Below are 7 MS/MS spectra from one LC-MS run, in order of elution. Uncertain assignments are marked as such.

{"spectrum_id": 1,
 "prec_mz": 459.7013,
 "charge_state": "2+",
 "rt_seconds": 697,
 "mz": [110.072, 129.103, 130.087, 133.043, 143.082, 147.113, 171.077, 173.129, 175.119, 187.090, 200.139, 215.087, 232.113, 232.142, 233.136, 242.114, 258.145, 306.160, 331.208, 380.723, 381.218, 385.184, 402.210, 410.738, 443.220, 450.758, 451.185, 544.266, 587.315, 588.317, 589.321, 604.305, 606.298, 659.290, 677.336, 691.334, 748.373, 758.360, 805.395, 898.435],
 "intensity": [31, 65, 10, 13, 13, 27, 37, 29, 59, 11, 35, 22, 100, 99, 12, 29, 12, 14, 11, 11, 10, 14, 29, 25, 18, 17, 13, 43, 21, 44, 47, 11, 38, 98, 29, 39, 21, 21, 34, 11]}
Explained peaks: {"y(1) +K": 147.113, "y(5)": 659.290, "y(6) +V": 758.360, "y(1)-H2O": 129.103, "y(1)-NH3": 130.087, "a(1)": 133.043, "a(2)": 232.113, "precursor-NH3^2": 451.185, "imm. H": 110.072}
Leading candidate: C[Carbamidomethyl]VHSQC[Carbamidomethyl]K
P(correct): 60%

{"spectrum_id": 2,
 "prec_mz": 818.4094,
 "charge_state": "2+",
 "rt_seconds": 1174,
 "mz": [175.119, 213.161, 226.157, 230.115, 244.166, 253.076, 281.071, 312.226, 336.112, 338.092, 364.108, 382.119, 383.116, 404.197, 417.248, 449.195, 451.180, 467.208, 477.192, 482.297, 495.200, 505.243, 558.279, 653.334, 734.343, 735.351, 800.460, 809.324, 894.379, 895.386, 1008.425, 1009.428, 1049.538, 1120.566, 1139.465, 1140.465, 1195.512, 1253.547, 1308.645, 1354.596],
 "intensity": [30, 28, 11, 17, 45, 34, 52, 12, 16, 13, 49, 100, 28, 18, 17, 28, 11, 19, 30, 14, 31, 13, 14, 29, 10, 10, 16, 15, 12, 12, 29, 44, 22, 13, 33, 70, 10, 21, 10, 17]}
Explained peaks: no assignments
Leading candidate: no confident match

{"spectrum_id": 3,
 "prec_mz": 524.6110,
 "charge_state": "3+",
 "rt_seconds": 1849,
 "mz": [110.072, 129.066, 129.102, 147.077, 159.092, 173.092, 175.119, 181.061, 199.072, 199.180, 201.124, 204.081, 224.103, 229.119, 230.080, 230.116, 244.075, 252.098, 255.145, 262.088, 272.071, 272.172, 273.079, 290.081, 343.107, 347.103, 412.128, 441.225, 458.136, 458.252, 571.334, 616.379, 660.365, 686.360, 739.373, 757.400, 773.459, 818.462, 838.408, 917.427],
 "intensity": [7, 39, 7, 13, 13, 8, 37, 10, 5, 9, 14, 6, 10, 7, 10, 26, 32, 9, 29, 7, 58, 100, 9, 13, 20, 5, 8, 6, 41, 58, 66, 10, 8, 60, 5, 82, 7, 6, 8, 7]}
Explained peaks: {"y(1) +R": 175.119, "y(7)": 838.408, "a(2)": 199.180, "imm. H": 110.072}
Leading candidate: LLSPSHVVQFSSDR
P(correct): 35%
Next best: GAAIAAYWGGQPRPR as its M+1 isotope, probability 5%

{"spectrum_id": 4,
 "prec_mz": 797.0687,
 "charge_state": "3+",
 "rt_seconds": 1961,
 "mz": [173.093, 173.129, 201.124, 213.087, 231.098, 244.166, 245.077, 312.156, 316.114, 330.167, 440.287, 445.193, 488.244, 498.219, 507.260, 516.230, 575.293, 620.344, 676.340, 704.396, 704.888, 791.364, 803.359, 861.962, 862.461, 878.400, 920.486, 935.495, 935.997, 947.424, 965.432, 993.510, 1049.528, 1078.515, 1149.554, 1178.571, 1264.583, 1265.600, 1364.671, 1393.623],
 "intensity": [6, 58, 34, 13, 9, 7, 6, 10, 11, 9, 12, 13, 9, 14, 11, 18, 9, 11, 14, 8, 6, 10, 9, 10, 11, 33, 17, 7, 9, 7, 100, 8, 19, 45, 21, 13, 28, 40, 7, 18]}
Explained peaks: no assignments
Leading candidate: not identified
Several fragments fit a peptide of similar m/z: SLEDALSSDTSGHFK [z=2] - b(2) 201.124, b(3) 330.167, b(4) 445.193, b(5) 516.230, y(5) 575.293, y(6) 676.340, y(7) 791.364, y(8) 878.400, y(9) 965.432, y(10) 1078.515, y(11) 1149.554, y(12) 1264.583, y(13) 1393.623

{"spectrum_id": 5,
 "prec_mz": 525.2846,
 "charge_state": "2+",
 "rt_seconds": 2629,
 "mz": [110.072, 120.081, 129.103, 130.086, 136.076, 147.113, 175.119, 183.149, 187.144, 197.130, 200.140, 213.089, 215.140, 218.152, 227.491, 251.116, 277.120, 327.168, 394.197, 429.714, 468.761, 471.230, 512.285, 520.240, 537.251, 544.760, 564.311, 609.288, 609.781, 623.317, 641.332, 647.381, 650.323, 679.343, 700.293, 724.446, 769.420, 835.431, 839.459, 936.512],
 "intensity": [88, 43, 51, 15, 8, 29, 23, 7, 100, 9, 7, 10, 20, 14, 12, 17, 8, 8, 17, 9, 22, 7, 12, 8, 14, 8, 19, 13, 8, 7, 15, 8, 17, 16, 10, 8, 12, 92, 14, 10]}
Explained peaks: {"y(1) +R": 175.119, "y(4) +FLE": 564.311, "y(5) +D": 679.343, "y(7) +GV": 835.431, "b(2) +TI": 215.140, "b(2)-H2O": 197.130, "a(2)": 187.144, "imm. F": 120.081}
Leading candidate: TIGVDFLER
P(correct): 75%

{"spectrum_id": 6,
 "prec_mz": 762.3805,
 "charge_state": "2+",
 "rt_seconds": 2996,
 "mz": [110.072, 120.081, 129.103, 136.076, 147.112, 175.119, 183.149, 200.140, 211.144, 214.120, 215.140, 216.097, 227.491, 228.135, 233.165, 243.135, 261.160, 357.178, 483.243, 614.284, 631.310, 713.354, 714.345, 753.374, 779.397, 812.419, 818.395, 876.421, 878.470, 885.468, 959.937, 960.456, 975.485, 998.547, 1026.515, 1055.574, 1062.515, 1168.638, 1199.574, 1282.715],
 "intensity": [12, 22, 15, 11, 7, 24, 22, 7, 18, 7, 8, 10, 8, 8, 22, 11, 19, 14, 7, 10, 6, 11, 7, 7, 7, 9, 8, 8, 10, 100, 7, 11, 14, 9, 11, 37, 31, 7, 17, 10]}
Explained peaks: no assignments
Leading candidate: not identified

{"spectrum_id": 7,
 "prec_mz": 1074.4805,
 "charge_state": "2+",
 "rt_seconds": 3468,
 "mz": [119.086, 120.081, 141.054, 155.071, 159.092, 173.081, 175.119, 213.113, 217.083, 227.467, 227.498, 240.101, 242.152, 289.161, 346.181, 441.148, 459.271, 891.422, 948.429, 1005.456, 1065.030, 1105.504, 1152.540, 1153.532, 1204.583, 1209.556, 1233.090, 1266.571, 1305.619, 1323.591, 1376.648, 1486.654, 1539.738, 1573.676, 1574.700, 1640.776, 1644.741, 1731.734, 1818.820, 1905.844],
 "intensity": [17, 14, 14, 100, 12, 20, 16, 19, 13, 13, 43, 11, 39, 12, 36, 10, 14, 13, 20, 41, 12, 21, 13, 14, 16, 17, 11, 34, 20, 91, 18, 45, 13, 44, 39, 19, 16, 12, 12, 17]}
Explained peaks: no assignments
Leading candidate: no reliable match

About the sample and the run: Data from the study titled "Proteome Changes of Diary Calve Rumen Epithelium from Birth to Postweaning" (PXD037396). Biological source: Bos taurus. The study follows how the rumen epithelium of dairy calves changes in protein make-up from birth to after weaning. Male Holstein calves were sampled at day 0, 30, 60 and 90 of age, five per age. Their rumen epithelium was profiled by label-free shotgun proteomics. Proteolytic enzyme: trypsin. Instrument: Q Exactive HF, HCD.